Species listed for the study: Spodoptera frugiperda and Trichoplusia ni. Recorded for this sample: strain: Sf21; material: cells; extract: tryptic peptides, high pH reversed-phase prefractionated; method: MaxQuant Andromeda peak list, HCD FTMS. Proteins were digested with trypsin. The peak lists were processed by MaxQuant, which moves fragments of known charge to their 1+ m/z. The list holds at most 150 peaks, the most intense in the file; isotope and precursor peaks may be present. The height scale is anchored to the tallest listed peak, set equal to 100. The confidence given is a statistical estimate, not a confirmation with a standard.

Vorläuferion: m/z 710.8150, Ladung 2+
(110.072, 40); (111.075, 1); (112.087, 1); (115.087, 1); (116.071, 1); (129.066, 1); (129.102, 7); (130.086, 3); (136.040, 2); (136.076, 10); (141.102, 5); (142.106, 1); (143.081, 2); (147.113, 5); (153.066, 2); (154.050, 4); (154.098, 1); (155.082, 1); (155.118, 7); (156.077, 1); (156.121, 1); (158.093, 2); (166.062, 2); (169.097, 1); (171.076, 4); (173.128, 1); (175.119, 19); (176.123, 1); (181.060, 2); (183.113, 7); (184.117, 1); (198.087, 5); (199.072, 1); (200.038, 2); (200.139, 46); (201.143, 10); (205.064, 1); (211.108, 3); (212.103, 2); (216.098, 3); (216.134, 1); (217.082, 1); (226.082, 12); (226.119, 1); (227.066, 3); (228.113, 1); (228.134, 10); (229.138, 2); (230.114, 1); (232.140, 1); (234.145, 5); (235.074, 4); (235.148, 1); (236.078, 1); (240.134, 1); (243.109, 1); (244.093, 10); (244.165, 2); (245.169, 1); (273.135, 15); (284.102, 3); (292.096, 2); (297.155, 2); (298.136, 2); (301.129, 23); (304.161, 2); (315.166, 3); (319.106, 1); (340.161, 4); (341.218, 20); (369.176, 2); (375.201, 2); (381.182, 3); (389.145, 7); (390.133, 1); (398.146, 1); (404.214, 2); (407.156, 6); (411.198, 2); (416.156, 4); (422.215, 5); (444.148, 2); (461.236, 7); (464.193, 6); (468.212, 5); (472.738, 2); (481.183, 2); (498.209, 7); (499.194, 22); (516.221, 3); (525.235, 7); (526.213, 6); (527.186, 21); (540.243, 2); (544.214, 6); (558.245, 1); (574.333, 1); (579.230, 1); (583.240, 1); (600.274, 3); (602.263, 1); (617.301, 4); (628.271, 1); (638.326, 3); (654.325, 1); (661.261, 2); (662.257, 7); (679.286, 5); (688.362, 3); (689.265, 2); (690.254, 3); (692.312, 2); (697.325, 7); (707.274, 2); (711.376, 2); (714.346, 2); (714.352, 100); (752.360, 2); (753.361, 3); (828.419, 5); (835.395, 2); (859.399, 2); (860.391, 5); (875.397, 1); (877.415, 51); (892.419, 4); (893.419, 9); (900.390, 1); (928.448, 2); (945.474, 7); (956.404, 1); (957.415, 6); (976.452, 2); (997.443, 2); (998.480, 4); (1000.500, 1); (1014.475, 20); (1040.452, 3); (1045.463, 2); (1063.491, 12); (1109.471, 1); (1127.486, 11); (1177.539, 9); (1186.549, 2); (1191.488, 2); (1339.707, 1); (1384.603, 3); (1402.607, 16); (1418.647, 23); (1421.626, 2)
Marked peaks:
y1: 175.119
y2: 304.161
y3: 375.201
y5: 617.301
y6: 714.352
y7: 877.415
y8: 1014.475
y9: 1177.539
b2: 244.093
b3: 407.156
b4: 544.214
b5: 707.274
y1-NH3: 158.093
y5-NH3: 600.274
y6-NH3: 697.325
y7-H2O: 859.399
y7-NH3: 860.391
y8-NH3: 997.443
b2-H2O: 226.082
b2-NH3: 227.066
b3-H2O: 389.145
b3-NH3: 390.133
b4-NH3: 527.186
b5-H2O: 689.265
b5-NH3: 690.254
a2: 216.098
a4: 516.221
a5: 679.286
int PN: 212.103
int NQ: 243.109
int YH-CO: 273.135
int YH: 301.129
int PNQ: 340.161
int PNQA: 411.198
int DYH: 416.156
int YHY: 464.193
int PNQAE: 540.243
imm(H): 110.072
imm(R-NH3): 112.087
imm(Y): 136.076
imm(H) 13C: 111.075
y1 13C: 176.123
Sequence: QDYHYPNQAER
Chance of being right: 99%
Modifications: none
Calculated monoisotopic mass: 1419.6167 Da
Explained intensity: 50%
Bond coverage: 8 of 10
Residues whose order the peaks leave open: Q1-D2, N7-Q8